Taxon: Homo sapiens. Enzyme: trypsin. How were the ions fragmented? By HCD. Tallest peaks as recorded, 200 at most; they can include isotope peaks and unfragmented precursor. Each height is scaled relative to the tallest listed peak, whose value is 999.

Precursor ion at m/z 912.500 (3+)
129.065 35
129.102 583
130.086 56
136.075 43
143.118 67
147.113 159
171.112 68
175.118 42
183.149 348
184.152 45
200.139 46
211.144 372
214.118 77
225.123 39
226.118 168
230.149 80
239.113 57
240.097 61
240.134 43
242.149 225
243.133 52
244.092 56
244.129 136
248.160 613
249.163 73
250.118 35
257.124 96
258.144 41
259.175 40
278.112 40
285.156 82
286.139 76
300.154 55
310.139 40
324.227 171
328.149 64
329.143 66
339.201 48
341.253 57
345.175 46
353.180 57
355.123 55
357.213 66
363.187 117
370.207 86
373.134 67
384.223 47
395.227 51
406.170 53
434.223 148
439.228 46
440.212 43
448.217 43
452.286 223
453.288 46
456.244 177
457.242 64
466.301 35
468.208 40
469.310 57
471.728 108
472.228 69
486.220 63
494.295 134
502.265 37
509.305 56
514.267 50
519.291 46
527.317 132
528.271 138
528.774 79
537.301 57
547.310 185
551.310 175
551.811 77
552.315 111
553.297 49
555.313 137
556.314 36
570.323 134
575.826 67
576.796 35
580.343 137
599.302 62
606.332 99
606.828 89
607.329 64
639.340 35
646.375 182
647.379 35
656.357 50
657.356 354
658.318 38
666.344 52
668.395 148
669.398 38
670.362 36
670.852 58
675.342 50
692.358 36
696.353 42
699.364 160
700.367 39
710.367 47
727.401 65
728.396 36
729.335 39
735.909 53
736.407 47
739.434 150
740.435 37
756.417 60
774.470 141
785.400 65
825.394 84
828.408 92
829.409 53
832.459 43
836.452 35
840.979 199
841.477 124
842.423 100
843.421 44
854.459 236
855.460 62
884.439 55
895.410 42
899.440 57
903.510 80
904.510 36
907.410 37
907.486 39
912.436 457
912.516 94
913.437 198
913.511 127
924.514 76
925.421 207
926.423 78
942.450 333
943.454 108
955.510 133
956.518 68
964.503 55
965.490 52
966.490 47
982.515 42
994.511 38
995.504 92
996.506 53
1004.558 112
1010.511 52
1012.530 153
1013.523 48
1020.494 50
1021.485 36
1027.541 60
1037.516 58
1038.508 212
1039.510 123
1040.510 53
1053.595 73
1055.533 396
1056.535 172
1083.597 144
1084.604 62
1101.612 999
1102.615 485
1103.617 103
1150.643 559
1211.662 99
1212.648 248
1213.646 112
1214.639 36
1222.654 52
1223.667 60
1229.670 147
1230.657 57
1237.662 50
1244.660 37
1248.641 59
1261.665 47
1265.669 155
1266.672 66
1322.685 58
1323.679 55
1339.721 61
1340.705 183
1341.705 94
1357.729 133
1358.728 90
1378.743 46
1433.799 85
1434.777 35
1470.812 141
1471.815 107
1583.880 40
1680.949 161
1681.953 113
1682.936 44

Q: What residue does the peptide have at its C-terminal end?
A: Lysine (K)

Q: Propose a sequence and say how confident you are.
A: [Carbamyl]-GLDKLEENLPILQQPTEKVLADTK (high, 99%)

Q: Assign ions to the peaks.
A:
- y1, 147.113
- y2, 248.160
- y3, 363.187
- y4, 434.223
- y5, 547.310
- y6, 646.375
- y7, 774.470
- y8, 903.510
- y9, 1004.558
- y10, 1101.612
- y10²⁺, 551.310
- y11, 1229.670
- y12, 1357.729
- y13, 1470.812
- y13²⁺, 735.909
- y15, 1680.949
- y15²⁺, 840.979
- b2, 214.118
- b3, 329.143
- b4, 457.242
- b5, 570.323
- b6, 699.364
- b7, 828.408
- b8, 942.450
- b8²⁺, 471.728
- b9, 1055.533
- b9²⁺, 528.271
- b10²⁺, 576.796
- b11, 1265.669
- b12, 1378.743
- b22²⁺, 1244.660
- y1-H2O, 129.102
- y1-NH3, 130.086
- y2-H2O, 230.149
- y3-H2O, 345.175
- y11-H2O, 1211.662
- y11-NH3, 1212.648
- y11-H2O²⁺, 606.332
- y12-H2O, 1339.721
- y12-NH3, 1340.705
- y12-H2O²⁺, 670.362
- y12-NH3²⁺, 670.852
- y13-NH3²⁺, 727.401
- y15-NH3²⁺, 832.459
- b4-H2O, 439.228
- b4-NH3, 440.212
- b5-NH3, 553.297
- b8-NH3, 925.421
- b9-H2O, 1037.516
- b9-NH3, 1038.508
- b11-NH3, 1248.641
- a9, 1027.541
- int(LP-CO), 183.149
- int(LP), 211.144
- int(LE-H2O), 225.123
- int(QP), 226.118
- int(EK-H2O), 240.134
- int(LQ), 242.149
- int(LE), 243.133
- int(EN), 244.092
- int(DK), 244.129
- int(QQ), 257.124
- int(EK), 258.144
- int(LAD), 300.154
- int(PTE-H2O), 310.139
- int(LPI), 324.227
- int(PTE), 328.149
- int(KVL), 341.253
- int(EEN-H2O), 355.123
- int(LDK), 357.213
- int(LQQ), 370.207
- int(EEN), 373.134
- int(PILQ), 452.286
- int(PTEK), 456.244
- int(LEEN), 486.220
- int(PTEKV), 555.313
- int(PILQQ), 580.343
- int(PTEKVL), 668.395
- int(LP-CO) isotope, 184.152
- y2 isotope, 249.163
- int(PILQ) isotope, 453.288
- b8²⁺ isotope, 472.228
- b9²⁺ isotope, 528.774
- y10²⁺ isotope, 551.811
- int(PTEKV) isotope, 556.314
- y11-H2O²⁺ isotope, 606.828
- y11-H2O²⁺ 2nd isotope, 607.329
- y6 isotope, 647.379
- int(PTEKVL) isotope, 669.398
- b6 isotope, 700.367
- y13²⁺ isotope, 736.407
- b7 isotope, 829.409
- y15²⁺ isotope, 841.477
- y8 isotope, 904.510
- b8-NH3 isotope, 926.423
- b8 isotope, 943.454
- b9-NH3 isotope, 1039.510
- b9-NH3 2nd isotope, 1040.510
- b9 isotope, 1056.535
- y10 isotope, 1102.615
- y10 2nd isotope, 1103.617
- y11-NH3 isotope, 1213.646
- y11-NH3 2nd isotope, 1214.639
- b11 isotope, 1266.672
- y12-NH3 isotope, 1341.705
- y12 isotope, 1358.728
- y13 isotope, 1471.815
- y15 isotope, 1681.953

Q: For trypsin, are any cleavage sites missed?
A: Total missed: 2 (after K4 and K18).

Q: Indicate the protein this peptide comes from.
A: Perilipin-3 (PLIN3, O60664), residues 99 to 122.